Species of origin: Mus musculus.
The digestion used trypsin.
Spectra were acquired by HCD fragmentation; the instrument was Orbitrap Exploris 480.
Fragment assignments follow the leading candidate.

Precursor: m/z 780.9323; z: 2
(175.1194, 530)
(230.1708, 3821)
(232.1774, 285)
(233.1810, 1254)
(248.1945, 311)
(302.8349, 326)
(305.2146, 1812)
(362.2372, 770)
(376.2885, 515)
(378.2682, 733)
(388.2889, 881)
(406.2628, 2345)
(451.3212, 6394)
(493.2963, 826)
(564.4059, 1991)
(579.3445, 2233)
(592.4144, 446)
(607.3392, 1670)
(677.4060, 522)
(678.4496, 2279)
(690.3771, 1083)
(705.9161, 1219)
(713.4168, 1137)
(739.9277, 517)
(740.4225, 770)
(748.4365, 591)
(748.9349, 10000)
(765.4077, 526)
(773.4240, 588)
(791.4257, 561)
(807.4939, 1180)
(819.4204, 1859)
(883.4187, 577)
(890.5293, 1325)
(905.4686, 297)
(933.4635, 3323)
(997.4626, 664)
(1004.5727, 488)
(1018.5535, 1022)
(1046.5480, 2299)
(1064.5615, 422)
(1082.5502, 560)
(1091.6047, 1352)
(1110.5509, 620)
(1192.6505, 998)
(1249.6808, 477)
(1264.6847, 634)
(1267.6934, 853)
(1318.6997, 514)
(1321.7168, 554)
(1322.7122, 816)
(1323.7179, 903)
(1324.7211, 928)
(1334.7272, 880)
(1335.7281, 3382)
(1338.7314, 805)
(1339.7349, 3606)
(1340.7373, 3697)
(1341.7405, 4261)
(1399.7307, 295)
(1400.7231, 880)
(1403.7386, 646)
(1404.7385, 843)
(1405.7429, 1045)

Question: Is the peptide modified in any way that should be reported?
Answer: Yes, the following: a TMTpro tag on the N-terminus, oxidation on M4 and a TMTpro tag on K8.

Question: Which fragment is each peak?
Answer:
| m/z | ion |
|---|---|
| 451.32 | y1 |
| 564.41 | y2 |
| 678.45 | y3 |
| 807.49 | y4 |
| 406.26 | b1 |
| 493.30 | b2 |
| 607.34 | b3 |
| 883.42 | b5 |
| 997.46 | b6 |
| 1110.55 | b7 |
| 890.53 | y5-CH4SO |
| 1004.57 | y6-CH4SO |
| 1091.60 | y7-CH4SO |
| 690.38 | b4-CH4SO |
| 819.42 | b5-CH4SO |
| 933.46 | b6-CH4SO |
| 1046.55 | b7-CH4SO |
| 378.27 | a1 |
| 579.34 | a3 |
| 1082.55 | a7 |
| 748.93 | precursor-CH4SO++ |
| 305.21 | cleaved tag |

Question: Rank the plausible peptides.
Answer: (tmtpro)-TSNM(ox)ENIK(tmtpro)
Confidence: 0.99

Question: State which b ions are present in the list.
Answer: b1, b2, b3, b5, b6 and b7.